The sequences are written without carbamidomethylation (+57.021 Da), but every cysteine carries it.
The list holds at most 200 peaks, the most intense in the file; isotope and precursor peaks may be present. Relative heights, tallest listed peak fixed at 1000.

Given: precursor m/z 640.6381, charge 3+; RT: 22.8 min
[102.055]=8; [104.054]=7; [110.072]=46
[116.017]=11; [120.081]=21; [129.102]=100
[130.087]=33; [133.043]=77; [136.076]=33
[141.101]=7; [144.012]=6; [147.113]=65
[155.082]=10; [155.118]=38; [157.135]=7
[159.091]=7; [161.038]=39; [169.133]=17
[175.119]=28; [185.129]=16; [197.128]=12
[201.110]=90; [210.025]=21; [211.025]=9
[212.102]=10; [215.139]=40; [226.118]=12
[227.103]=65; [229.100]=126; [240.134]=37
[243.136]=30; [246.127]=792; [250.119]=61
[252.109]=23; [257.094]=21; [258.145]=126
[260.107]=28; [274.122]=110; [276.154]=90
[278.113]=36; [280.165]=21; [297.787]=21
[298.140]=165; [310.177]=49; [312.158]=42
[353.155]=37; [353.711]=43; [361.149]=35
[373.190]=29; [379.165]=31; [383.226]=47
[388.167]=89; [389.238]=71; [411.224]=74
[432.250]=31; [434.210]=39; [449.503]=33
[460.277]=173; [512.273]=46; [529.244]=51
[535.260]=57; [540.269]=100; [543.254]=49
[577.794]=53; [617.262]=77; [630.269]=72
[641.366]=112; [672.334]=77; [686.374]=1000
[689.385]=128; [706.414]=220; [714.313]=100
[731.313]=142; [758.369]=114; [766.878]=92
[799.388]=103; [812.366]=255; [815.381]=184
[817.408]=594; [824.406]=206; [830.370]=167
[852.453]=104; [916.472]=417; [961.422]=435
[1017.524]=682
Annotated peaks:
* 102.055 = imm(E)
* 104.054 = imm(M)
* 110.072 = imm(H)
* 129.102 = y1-H2O
* 130.087 = y1-NH3
* 133.043 = a1
* 136.076 = imm(Y)
* 147.113 = y1
* 157.135 = int AL-CO
* 185.129 = int AL
* 215.139 = int LE-CO
* 227.103 = int PE
* 229.100 = int MP
* 243.136 = int LE
* 246.127 = a2
* 250.119 = int NY-CO
* 252.109 = int NH
* 258.145 = y2-H2O
* 274.122 = b2
* 276.154 = y2
* 278.113 = int NY
* 298.140 = int PEA
* 353.155 = int TNH
* 388.167 = b3
* 389.238 = y3
* 411.224 = int PEAL
* 460.277 = y4
* 540.269 = int PEALE
* 543.254 = b9-H2O++
* 577.794 = y10++
* 686.374 = y6
* 758.369 = y13-NH3++
* 766.878 = y13++
* 799.388 = y7-H2O
* 815.381 = y14-NH3++
* 817.408 = y7
* 916.472 = y8
* 1017.524 = y9
Proposed sequence: CLNYTNHTVMPEALEK
Chance of being right: 0.99
Modifications: only the fixed ones
Formula: C82H130N22O27S2
Precursor error: +0.4 ppm
Bonds covered: 11 of 15
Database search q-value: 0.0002
Observed mass: 1918.892 Da
Residues the ladder does not order: C1-L2, Y4-N6, P11-E12

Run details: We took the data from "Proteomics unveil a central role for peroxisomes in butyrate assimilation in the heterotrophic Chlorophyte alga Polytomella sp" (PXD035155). Organism(s): Polytomella sp. SAG 198.80. Sample conditions: strain: SAG 198.80; material: cells; medium: HBP medium with butyrate (1 gC/L); time: exponential growth phase. Protein digestion was performed with trypsin. Spectrometer: Q Exactive HF.